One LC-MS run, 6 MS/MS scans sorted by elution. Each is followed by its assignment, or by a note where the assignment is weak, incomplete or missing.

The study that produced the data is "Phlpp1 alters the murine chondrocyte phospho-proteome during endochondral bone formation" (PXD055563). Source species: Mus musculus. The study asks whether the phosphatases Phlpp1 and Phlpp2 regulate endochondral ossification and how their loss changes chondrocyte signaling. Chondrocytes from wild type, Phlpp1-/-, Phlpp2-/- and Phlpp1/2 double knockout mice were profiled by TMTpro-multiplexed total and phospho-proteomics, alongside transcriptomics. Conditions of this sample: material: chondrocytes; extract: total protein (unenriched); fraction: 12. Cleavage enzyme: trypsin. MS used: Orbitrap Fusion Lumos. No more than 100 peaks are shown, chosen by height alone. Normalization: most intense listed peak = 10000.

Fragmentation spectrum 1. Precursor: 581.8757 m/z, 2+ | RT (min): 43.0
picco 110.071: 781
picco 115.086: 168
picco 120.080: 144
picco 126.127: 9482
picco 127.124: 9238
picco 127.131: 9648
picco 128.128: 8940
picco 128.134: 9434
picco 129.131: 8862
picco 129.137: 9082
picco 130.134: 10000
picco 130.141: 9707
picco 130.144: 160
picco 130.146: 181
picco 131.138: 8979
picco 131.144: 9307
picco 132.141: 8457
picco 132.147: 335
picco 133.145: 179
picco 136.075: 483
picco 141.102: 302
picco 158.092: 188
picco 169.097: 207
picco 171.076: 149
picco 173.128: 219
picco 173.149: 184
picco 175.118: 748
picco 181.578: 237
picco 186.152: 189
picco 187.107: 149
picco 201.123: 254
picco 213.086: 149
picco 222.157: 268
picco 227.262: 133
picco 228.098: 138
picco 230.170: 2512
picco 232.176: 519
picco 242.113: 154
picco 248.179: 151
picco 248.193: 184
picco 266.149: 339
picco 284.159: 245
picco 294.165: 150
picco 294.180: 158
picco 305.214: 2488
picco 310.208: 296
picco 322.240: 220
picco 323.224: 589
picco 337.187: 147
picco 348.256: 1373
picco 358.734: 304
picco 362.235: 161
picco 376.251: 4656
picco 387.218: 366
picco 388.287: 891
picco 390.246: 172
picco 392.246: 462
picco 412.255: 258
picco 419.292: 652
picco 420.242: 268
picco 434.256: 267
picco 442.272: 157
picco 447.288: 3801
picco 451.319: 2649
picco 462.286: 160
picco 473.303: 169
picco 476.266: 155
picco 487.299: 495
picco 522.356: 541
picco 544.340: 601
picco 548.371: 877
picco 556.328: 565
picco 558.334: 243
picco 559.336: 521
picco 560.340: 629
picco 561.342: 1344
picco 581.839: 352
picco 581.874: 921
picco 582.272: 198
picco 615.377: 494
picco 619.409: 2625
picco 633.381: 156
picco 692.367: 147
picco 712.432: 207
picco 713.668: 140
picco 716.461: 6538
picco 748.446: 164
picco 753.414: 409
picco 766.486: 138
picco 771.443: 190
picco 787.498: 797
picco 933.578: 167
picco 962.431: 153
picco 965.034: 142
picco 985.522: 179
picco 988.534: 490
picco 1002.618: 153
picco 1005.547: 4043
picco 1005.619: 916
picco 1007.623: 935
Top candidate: none found

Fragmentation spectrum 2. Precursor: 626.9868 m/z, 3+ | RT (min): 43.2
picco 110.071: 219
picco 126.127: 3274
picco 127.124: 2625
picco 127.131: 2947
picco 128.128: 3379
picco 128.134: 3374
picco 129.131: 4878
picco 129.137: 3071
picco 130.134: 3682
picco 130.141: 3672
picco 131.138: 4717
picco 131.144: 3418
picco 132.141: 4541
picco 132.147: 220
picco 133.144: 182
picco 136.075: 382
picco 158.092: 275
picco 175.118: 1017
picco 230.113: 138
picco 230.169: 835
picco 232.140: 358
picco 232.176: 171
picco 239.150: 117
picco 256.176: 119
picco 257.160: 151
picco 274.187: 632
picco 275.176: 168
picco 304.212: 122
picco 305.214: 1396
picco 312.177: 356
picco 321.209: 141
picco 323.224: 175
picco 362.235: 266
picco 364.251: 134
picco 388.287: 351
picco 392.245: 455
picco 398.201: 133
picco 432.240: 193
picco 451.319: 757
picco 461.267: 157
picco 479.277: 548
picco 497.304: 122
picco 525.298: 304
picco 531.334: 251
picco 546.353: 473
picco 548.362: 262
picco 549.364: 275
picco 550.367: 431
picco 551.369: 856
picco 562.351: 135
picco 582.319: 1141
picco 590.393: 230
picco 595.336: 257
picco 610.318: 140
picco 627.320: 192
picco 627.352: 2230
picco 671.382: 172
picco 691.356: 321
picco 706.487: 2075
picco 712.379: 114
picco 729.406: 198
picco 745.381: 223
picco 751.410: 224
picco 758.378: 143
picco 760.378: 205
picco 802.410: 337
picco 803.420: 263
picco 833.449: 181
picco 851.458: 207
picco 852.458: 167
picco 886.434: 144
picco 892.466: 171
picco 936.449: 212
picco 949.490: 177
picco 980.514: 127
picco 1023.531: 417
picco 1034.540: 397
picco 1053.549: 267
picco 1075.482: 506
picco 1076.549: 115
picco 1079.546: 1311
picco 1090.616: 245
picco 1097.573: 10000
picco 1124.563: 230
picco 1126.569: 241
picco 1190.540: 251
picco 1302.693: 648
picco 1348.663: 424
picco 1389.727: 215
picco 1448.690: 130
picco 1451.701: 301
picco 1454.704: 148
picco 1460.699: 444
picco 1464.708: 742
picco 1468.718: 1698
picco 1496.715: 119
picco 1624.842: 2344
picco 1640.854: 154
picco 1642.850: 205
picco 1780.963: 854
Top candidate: unidentified

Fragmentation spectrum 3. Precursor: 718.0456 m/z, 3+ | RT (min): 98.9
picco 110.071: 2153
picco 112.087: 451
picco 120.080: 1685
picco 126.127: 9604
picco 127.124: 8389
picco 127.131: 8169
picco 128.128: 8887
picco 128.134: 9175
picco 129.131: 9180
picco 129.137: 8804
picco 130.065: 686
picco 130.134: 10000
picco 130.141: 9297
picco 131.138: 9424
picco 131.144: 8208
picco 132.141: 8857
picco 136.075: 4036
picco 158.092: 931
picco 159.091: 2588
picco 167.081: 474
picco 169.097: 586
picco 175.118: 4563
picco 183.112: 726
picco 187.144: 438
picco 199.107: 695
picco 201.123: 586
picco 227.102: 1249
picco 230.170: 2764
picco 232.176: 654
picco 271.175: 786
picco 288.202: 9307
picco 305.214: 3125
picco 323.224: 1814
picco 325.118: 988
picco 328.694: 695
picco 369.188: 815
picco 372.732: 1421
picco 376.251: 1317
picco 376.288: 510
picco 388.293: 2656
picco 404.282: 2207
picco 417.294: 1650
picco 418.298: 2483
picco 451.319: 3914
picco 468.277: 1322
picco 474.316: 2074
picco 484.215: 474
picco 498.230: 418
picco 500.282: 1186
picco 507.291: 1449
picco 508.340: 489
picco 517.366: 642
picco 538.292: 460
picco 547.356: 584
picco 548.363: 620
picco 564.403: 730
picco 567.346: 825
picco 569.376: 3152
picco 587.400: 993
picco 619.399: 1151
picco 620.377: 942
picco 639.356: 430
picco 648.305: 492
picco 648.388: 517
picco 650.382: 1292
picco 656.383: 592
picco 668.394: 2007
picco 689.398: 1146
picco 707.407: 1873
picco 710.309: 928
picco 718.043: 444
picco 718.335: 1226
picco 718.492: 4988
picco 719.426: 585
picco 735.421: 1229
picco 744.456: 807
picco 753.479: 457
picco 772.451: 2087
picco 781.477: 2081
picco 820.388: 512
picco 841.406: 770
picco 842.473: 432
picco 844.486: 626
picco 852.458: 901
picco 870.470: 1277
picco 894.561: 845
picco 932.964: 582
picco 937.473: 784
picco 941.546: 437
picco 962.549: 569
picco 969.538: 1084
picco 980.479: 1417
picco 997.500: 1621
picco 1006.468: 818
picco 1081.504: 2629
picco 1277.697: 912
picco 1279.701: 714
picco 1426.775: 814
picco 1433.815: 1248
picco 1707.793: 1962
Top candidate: [TMTpro]-AMLSYVWPEDRPDLR - 99%
Calculated monoisotopic mass: 2151.1108 Da
Error: +2.0 ppm
Species: Mus musculus
Residues whose order the peaks leave open: P8-D10, P12-D13
Annotation: Imm-R-NH3 112.087 | reporter 126.127 | reporter 127.124 | reporter 127.131 | reporter 128.128 | reporter 128.134 | reporter 129.131 | reporter 129.137 | reporter 130.134 | reporter 130.141 | reporter 131.138 | reporter 131.144 | reporter 132.141 | Imm-Y 136.075 | y1-NH3 158.092 | Imm-W 159.091 | y1 175.118 | y2-NH3 271.175 | y2 288.202 | cleaved tag 305.214 | y5++ 328.694 | int. DRP 369.188 | b1 376.251 | int. DRPD 484.215 | int. PEDR 498.230 | y4 500.282 | b2 507.291 | b3 620.377 | y5-NH3 639.356 | y5 656.383 | b4-H2O 689.398 | b4 707.407 | int. PEDRPD 710.309 | precursor+++ 718.043 | a5 842.473 | b5-H2O 852.458 | b5 870.470 | b13++ 932.964 | a6 941.546 | b6 969.538 | y8-NH3 980.479 | y8 997.500

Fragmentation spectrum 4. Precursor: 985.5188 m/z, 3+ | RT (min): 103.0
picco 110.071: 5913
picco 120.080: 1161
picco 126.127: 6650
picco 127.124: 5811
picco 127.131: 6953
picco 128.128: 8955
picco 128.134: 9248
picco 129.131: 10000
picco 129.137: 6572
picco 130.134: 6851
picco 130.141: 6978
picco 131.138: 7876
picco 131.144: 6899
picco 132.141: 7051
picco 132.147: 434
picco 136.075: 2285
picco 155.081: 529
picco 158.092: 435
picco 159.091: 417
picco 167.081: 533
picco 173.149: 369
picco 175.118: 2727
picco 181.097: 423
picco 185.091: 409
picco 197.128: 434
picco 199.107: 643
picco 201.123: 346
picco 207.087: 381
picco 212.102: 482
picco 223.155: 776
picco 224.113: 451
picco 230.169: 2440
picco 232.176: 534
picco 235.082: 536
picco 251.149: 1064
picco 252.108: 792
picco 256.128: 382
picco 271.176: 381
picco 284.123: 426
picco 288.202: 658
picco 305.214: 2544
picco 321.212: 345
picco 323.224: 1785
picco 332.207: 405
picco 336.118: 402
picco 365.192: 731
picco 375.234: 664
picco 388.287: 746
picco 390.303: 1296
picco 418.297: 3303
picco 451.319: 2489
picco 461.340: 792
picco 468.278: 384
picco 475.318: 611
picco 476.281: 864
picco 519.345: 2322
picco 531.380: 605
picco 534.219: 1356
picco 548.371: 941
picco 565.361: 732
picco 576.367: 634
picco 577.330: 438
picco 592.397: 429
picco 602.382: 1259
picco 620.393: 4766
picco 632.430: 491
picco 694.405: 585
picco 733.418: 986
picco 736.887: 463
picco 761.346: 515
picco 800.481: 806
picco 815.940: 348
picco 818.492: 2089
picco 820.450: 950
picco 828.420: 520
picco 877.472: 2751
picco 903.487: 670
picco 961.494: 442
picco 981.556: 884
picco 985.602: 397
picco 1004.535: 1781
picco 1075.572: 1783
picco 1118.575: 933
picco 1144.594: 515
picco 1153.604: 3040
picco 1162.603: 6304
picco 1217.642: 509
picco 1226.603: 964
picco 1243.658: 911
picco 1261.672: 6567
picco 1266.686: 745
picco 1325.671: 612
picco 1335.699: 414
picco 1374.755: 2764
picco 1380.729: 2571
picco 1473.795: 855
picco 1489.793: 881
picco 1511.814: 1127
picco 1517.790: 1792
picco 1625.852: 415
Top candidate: none found

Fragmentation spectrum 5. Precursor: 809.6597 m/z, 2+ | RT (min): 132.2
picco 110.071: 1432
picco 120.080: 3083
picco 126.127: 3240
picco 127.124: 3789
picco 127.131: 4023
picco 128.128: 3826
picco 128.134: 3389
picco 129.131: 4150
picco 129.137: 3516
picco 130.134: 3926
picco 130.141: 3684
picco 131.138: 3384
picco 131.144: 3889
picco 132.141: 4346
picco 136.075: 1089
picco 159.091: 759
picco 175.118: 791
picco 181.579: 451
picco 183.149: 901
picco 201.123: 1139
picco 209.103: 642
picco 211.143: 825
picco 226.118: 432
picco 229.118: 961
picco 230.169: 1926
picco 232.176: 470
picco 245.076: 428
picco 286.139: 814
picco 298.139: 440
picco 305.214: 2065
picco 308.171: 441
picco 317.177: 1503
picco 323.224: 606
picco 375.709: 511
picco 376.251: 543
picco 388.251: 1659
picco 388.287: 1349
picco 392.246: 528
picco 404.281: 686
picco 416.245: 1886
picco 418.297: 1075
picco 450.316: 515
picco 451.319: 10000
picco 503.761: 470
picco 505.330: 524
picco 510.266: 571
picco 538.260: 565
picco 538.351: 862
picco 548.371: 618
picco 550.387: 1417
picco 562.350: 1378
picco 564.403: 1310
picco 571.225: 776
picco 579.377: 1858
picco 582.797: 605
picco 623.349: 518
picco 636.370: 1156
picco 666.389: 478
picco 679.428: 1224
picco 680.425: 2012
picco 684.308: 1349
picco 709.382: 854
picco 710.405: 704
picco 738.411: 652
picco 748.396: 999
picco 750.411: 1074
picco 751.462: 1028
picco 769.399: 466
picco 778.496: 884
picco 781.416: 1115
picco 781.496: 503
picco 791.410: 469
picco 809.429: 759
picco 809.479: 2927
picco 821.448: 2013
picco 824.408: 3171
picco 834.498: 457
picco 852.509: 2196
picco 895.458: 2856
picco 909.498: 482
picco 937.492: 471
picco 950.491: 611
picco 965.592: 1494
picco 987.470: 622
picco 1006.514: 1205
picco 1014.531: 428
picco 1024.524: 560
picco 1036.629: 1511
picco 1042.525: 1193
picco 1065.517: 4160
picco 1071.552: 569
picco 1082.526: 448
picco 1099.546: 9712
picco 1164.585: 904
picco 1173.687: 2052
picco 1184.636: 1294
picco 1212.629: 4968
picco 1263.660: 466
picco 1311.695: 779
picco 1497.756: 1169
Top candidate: unassigned

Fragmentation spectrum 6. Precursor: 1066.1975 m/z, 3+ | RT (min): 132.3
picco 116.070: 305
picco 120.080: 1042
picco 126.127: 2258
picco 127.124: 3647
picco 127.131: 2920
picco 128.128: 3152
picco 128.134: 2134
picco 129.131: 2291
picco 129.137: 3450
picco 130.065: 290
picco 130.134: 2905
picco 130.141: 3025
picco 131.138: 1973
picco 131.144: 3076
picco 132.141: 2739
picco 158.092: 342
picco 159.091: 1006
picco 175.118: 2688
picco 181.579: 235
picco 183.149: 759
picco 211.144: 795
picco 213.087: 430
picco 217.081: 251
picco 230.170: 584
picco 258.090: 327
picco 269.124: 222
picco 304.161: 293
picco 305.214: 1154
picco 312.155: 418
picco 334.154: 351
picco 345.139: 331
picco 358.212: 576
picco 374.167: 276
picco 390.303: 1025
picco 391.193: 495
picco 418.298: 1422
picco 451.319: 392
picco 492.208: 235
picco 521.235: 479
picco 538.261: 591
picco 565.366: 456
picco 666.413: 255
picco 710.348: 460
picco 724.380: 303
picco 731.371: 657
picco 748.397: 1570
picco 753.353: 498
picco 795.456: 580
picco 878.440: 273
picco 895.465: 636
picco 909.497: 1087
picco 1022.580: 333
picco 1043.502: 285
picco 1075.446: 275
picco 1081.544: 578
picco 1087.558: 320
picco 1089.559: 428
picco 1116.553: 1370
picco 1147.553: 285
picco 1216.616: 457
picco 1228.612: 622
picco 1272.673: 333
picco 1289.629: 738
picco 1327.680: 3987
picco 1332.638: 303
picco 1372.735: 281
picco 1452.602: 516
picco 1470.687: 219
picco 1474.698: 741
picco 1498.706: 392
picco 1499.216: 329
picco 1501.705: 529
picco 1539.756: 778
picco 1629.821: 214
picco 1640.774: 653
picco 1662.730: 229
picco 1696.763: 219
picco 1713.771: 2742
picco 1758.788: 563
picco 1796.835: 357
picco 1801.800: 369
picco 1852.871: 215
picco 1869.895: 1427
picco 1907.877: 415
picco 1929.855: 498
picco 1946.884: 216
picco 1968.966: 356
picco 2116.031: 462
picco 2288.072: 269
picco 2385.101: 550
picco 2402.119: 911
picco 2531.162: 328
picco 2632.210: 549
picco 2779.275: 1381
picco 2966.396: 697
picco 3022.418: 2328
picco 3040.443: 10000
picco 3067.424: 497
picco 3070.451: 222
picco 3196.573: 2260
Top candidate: none found